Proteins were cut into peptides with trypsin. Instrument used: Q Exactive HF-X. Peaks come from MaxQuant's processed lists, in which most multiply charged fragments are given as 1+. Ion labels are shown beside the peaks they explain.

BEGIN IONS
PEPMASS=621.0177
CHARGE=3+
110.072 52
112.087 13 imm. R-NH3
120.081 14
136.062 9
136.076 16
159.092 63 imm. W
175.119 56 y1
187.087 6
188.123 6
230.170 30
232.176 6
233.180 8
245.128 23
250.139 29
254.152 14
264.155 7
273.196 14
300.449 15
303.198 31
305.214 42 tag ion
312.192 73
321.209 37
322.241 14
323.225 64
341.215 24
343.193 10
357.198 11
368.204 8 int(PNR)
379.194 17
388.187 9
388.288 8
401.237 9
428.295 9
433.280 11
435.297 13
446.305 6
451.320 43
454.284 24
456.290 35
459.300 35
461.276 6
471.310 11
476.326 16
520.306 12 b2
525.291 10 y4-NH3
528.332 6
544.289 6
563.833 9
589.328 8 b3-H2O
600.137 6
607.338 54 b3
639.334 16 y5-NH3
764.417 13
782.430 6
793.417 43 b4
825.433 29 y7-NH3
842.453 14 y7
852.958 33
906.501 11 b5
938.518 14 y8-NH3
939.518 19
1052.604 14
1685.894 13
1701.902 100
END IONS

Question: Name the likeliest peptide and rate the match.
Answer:
1. [+304.2071]-SQSWILSVNPNRR [99%]

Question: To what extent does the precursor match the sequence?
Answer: The m/z calculates to 621.0170, so the error is +1.2 ppm.

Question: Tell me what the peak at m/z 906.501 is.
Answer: mz=906.501; ion=b5; description=the first 5 residues (SQSWI), charge 1+

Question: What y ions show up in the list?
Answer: y1 and y7.